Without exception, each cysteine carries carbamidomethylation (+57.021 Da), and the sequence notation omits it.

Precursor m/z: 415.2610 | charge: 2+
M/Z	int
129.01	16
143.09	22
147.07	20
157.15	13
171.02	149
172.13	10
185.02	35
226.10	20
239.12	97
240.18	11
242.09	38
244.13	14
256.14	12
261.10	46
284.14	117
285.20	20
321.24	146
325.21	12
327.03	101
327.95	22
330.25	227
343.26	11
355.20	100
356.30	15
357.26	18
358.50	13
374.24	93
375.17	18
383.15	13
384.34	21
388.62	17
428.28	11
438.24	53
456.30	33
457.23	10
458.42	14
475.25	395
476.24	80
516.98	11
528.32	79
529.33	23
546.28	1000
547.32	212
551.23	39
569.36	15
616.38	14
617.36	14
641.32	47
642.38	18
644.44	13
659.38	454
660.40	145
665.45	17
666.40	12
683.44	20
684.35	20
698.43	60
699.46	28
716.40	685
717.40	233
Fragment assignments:
147.07: y1
261.10: y2
374.24: y3
475.25: y4
546.28: y5
659.38: y6
330.25: y6^2
716.40: y7
171.02: b2
284.14: b3
355.20: b4
456.30: b5
683.44: b7
528.32: y5-H2O
641.32: y6-H2O
321.24: y6-H2O^2
698.43: y7-H2O
438.24: b5-H2O
551.23: b6-H2O
143.09: a2
375.17: y3 iso1
476.24: y4 iso1
547.32: y5 iso1
660.40: y6 iso1
717.40: y7 iso1
Matches:
1) IGIATINK [99%]
Chemical formula: C37H68N10O11
Calculated monoisotopic mass: 828.5069 Da
Error: +0.7 ppm
Explained intensity: 86%
Bond coverage: 7 of 7
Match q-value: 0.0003
Residues the ladder does not order: none

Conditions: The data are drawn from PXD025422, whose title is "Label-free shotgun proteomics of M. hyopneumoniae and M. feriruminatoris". Species listed for the study: Mesomycoplasma hyopneumoniae 232 and Mycoplasma feriruminatoris. The enzyme used for digestion was trypsin. Acquisition details: instrument LTQ Orbitrap Velos, fragmentation CID. Low-resolution MS/MS; allow 0.5 m/z on fragment masses.